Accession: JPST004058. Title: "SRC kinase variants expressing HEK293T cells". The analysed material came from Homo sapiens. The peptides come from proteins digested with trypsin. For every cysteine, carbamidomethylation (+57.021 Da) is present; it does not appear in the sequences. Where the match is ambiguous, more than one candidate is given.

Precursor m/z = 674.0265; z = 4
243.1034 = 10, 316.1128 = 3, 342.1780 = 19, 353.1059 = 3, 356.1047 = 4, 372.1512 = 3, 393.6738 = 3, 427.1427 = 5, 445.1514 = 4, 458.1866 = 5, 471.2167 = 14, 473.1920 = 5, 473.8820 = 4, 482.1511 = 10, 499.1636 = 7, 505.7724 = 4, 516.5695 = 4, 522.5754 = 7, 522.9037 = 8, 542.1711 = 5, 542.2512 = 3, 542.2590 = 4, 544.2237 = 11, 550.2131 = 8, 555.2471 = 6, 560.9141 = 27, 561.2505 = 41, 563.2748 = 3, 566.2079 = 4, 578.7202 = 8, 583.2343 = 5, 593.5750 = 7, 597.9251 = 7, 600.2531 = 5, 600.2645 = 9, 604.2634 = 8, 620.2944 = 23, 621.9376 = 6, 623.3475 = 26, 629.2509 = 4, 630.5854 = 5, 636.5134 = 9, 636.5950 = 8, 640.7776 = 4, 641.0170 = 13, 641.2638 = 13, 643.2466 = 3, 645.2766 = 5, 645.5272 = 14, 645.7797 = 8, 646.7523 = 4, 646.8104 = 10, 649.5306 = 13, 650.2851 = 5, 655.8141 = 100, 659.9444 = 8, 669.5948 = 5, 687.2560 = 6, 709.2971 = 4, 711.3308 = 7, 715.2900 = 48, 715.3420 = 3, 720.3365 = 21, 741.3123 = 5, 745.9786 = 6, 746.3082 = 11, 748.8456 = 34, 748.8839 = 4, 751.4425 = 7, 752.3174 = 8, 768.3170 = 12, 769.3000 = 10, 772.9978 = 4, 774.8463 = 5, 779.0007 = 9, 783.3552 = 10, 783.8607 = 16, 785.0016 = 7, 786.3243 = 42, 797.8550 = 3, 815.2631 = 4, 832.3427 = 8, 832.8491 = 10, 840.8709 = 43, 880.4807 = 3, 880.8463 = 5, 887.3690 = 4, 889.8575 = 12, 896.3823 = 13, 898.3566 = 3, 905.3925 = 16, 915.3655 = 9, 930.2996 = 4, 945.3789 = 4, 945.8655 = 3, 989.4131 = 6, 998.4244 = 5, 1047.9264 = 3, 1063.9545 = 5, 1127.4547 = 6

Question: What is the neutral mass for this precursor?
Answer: The value is 2692.077 Da, the product of (m/z − 1.00728) and 4.

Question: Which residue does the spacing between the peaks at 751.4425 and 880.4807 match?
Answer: The peaks are 129.0382 apart, matching glutamate (E) with residue mass 129.0426.

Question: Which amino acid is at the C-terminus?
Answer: Residue: lysine (K).

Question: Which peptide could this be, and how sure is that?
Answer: NQVEEDAEDS[Phospho]GEADDEEKPEIHK
ID confidence: near certain

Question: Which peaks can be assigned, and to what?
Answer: 316.1128 (internal-EDA), 342.1780 (b3), 471.2167 (b4), 583.2343 (b5-NH3), 593.5750 (y15 3+), 600.2645 (b5), 620.2944 (y10 2+), 623.3475 (y5), 636.5950 (y16 3+), 646.8104 (y11-H2O 2+), 649.5306 (precursor-H3PO4 4+), 655.8141 (y11 2+), 711.3308 (y12-H2O 2+), 715.2900 (b6), 720.3365 (y12 2+), 748.8456 (y13 2+), 751.4425 (y6), 768.3170 (b7-H2O), 769.3000 (b7-NH3), 783.3552 (y14-H3PO4 2+), 783.8607 (y14-H3PO4 2+ 13C), 786.3243 (b7), 832.3427 (y14 2+), 832.8491 (y14 2+ 13C), 840.8709 (y15-H3PO4 2+), 880.4807 (y7), 880.8463 (y15-H2O 2+), 887.3690 (a8), 889.8575 (y15 2+), 898.3566 (precursor 3+), 905.3925 (y16-H3PO4 2+), 915.3655 (b8), 945.3789 (y16-H2O 2+), 945.8655 (y16-NH3 2+), 998.4244 (y18-H3PO4 2+), 1127.4547 (y20-H3PO4 2+)

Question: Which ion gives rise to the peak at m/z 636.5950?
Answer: The ion y16 3+ accounts for m/z 636.5950: the last 16 residues (EDSGEADDEEKPEIHK), charge 3+.

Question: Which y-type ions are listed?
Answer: y5, y6, y7, y10, y11, y12, y13, y14, y15 and y16.

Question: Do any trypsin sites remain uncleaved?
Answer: The peptide contains none.

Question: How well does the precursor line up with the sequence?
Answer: Compared with the calculated m/z (674.0238), the error amounts to +4.0 ppm.